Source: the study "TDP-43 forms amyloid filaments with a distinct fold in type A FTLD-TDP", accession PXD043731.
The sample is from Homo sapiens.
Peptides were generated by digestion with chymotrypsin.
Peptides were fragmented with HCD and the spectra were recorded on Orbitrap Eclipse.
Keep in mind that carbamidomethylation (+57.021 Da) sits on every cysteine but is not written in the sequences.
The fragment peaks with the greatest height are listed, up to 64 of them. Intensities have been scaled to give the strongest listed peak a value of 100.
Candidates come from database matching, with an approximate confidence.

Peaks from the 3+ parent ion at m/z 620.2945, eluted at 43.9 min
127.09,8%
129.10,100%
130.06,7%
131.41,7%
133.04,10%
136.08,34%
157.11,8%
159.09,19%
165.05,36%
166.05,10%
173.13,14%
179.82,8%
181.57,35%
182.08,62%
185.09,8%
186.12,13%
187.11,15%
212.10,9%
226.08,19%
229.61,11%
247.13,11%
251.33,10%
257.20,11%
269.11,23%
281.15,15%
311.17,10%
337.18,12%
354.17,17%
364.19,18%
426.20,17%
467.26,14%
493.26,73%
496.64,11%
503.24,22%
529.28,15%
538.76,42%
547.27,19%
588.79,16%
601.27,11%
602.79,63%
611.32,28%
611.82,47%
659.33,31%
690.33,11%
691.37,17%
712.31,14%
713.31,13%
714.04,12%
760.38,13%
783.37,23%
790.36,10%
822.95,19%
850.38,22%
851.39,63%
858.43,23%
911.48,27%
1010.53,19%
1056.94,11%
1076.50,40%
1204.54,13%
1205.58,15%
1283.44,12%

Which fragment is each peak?
  133.04 imm. C(cam)
  136.08 imm. Y
  182.08 y1
  247.13 b4++
  281.15 y2
  337.18 b6-H2O++
  354.17 int PGAQ
  364.19 y3-H2O
  426.20 b7++
  467.26 int PGAQL
  493.26 b4
  503.24 b9++
  538.76 b10++
  602.79 b11++
  659.33 b12++
  691.37 b6
  783.37 y6
  851.39 b7
  1076.50 b10

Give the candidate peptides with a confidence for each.
RHAQPTCPGAQLCTVY (very strong, 99%)

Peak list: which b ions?
b4, b6, b7, b9, b10, b11 and b12.

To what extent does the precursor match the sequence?
By calculation the m/z is 620.2944, which means an error of +0.1 ppm.

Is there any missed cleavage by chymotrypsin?
Cleavage was missed after L12, for a total of 1.

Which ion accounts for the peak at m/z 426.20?
The ion b7++ accounts for m/z 426.20: the first 7 residues (RHAQPTC), charge 2+.